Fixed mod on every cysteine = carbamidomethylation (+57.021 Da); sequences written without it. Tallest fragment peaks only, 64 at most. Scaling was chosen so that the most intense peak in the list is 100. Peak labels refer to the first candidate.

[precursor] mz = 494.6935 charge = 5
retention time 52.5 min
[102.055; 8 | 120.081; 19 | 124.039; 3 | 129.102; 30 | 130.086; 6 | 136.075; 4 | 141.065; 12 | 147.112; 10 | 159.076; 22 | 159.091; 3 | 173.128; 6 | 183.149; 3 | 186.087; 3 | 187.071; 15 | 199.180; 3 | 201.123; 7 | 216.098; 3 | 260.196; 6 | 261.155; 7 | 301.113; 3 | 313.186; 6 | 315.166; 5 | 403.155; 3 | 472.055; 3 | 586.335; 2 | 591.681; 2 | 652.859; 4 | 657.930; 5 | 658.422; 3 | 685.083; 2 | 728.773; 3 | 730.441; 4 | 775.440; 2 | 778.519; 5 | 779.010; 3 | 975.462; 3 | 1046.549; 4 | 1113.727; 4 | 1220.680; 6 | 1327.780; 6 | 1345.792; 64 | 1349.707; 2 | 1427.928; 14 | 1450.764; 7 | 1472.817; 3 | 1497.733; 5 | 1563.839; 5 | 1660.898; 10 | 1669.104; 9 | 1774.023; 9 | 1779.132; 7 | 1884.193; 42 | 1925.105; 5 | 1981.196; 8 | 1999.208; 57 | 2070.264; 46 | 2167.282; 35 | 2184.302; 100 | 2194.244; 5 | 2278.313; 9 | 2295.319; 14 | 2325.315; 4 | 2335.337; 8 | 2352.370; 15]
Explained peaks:
- 147.112: y(1) +K
- 260.196: y(2) +L
- 657.930: y(12)²⁺
- 1427.928: y(13) +L
- 778.519: y(14)²⁺ +K
- 1669.104: y(15) +I
- 1884.193: y(17) +SQ
- 1999.208: y(18) +D
- 2070.264: y(19) +A
- 2184.302: y(20) +N
- 728.773: y(20)³⁺
- 130.086: y(1)-NH3
- 1981.196: y(18)-H2O
- 2167.282: y(20)-NH3
- 2295.319: y(21)-H2O
- 2352.370: y(22)-H2O
- 129.102: a(2)
- 141.065: internal-TG-H2O
- 159.076: internal-TG
- 173.128: internal-LS-CO
- 186.087: internal-NA
- 187.071: internal-GE
- 201.123: internal-LS
- 216.098: internal-SQ
- 301.113: internal-GEN
- 102.055: imm E
Match: VGENADSQIKLSIKRLVTTGVLK
ID confidence: 0.90
Other contenders: none found
PTMs: none
Chemical formula: C108H193N31O34
Mass error: -0.6 ppm
Intensity explained: 66%
Cleavages seen: 10 of 22
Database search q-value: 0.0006
Residues the ladder does not order: V1-E3, S7-Q8, S12-V21

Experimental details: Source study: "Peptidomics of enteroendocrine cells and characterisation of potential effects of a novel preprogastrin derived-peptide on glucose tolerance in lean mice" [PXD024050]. Taxon: Mus musculus. Proteins were digested with trypsin. Spectra were acquired on Q Exactive.